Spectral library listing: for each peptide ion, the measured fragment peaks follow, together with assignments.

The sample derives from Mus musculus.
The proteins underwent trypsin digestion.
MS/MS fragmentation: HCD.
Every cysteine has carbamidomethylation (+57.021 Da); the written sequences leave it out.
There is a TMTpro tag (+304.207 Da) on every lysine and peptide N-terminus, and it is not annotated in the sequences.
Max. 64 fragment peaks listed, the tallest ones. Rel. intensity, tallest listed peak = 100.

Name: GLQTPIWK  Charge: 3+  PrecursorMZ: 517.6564
136.076 2
159.092 23 imm. W
167.081 2
170.060 3
171.113 2
181.097 3
183.149 35 int. PI-CO
211.144 11 int. PI
212.103 2
213.087 1
230.170 3
232.177 2
233.180 2
302.193 4
305.214 8 intact tag
310.690 12 y2-NH3++
319.204 3 y2++
321.210 2
329.714 2
330.703 1
343.711 13
344.202 1
349.240 1
352.717 4
362.236 8 b1
369.726 3
376.288 15
378.241 2
386.246 1
388.288 2
392.238 4
403.299 4
404.283 94
418.298 4
424.272 9 y4++
447.325 5 a2
450.317 3
451.320 43 y1
472.280 1
473.376 1
474.319 1
474.796 2 y5++
475.320 22 b2
489.372 13
492.346 6
538.352 2
550.824 2
575.384 3 a3
603.378 38 b3
620.373 2 y2-NH3
636.394 3
637.399 100 y2
651.436 2
660.398 12
660.437 2
676.430 6 a4
685.411 1
686.415 22 b4-H2O
703.423 3
704.426 55 b4
750.484 10 y3
847.536 19 y4
886.570 4 a6
914.563 12 b6
Chance of being right: 99%

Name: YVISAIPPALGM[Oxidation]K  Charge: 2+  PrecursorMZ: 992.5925
230.170 5
232.177 2
233.180 3
266.151 2 int. PPA
276.216 2
305.214 9 intact tag
323.225 2
338.182 14
348.257 2
379.234 2 int. AIPP
388.288 2
440.283 9 a1
451.320 10 y1
468.278 32 b1
485.306 5 y7-CH4SO++
517.306 4 y7++
519.292 3
534.358 4 y2-CH4SO
539.353 6 a2
567.346 33 b2
591.379 10 y3-CH4SO
598.355 2 y2
617.393 2
652.435 3 a3
655.376 8 y3
665.398 2
680.430 28 b3
704.461 5 y4-CH4SO
718.442 2
749.452 7 b4-H2O
767.462 24 b4
775.500 5 y5-CH4SO
809.467 5
810.511 5
812.476 2
820.488 26 b5-H2O
838.499 61 b5
872.467 2
872.552 12 y6-CH4SO
873.470 4
876.477 2
923.588 9 a6
936.552 7 y6
950.580 3
951.583 79 b6
959.515 9
960.594 19 parent-CH4SO++
968.603 2
969.605 100 y7-CH4SO
1015.591 2
1032.598 2
1033.603 79 y7
1082.688 5 y8-CH4SO
1119.647 2
1146.686 5 y8
1240.757 3 y10-CH4SO
1304.765 4 y10
1353.847 2 y11-CH4SO
1417.843 3 y11
1757.887 3
1759.054 2
1760.048 5
1823.045 2
1824.044 6
Chance of being right: 99%

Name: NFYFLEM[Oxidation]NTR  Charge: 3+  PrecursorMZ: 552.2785
110.071 4
119.049 4
120.081 89 imm. F
136.076 100 imm. Y
158.092 2 y1-NH3
159.092 3
175.087 1
175.119 6 y1
195.076 2
215.139 3 int. LE-CO
216.098 1 int. NT
230.170 3
233.165 5 int. FL-CO
243.134 2 int. LE
259.141 2 y2-NH3
261.160 2 int. FL
276.167 2 y2
283.144 1
284.131 1
305.214 4 intact tag
310.690 2
323.225 3
333.209 2
356.157 1
373.183 3 y3-NH3
388.288 1
390.210 6 y3
391.263 2 a1
404.283 1
405.288 2
418.255 1
418.299 1
419.258 34 b1
451.320 12
456.220 2
473.247 13 y4-CH4SO
516.253 2
532.343 2
537.245 7 y4
538.332 18 a2
543.844 2
564.405 1
565.326 1
566.326 64 b2
584.279 4
602.289 26 y5-CH4SO
616.436 1
637.400 2
644.337 1
648.277 2 y5-H2O
666.287 16 y5
701.394 11 a3
708.439 2
715.373 25 y6-CH4SO
729.390 33 b3
779.371 12 y6
791.405 1
844.432 1
845.420 1
848.463 5 a4
862.441 19 y7-CH4SO
876.458 13 b4
926.439 6 y7
1025.504 2 y8-CH4SO
Chance of being right: 99%

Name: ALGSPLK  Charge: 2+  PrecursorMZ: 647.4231
125.857 3
125.968 4
175.119 3
179.169 3
230.170 10
232.177 7
233.180 10
305.214 11 intact tag
323.224 3
348.256 8 a1
376.251 33 b1
388.287 2
451.320 26 y1
461.341 3 a2
489.335 21 b2
500.321 2
501.319 2
546.357 12 b3
564.404 2 y2
601.363 1
605.394 6 a4
614.385 1
615.379 4 b4-H2O
632.418 1
633.389 34 b4
638.417 8 parent-H2O++
661.456 52 y3
705.448 1
707.402 1
748.488 12 y4
758.459 2
762.468 2
787.499 1 y5-H2O
788.445 2
805.510 29 y5
815.533 4 a6
843.526 15 b6
861.536 2
889.981 1
890.478 2
918.477 4
918.594 24 y6
989.630 9
1018.558 1
1061.664 8
1064.674 8
1103.684 2
1114.691 4
1115.685 6
1118.692 2
1121.705 2
1131.584 5
1131.708 4
1132.579 12
1132.702 63
1133.701 100
1135.589 5
1135.712 23
1136.590 8
1136.711 29
1139.596 5
1139.718 16
1161.703 1
1162.701 2
Chance of being right: 99%

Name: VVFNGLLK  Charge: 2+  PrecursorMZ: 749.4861
120.081 7 imm. F
136.076 3
148.538 3
150.971 8
159.092 9
219.797 3
230.170 14
232.177 7
233.181 10
268.130 4
305.214 21 intact tag
335.997 3
346.955 3
376.288 21 a1
388.288 7
404.283 71 b1
451.320 52 y1
468.278 6
475.360 5 a2
503.352 38 b2
564.405 28 y2
567.348 6
619.412 9
621.354 6
622.424 4 a3
650.419 21 b3
652.396 4
677.488 6 y3
699.022 3
730.445 3
732.456 5
734.508 24 y4
740.482 8 parent-H2O++
740.973 13 parent-NH3++
764.463 21 b4
821.483 22 b5
822.473 4
834.488 4
848.552 19 y5
891.501 3
894.485 6
906.575 11 a6
908.498 5
917.538 3 b6-NH3
934.567 35 b6
935.557 5
995.620 38 y6
1047.649 28 b7
1065.662 4
1094.689 46 y7
1193.759 9
1265.792 7
1268.798 8
1318.819 3
1319.808 8
1320.801 9
1323.811 3
1325.827 3
1335.842 15
1336.832 54
1337.830 100
1340.845 21
1342.849 29
1397.812 3
Chance of being right: 99%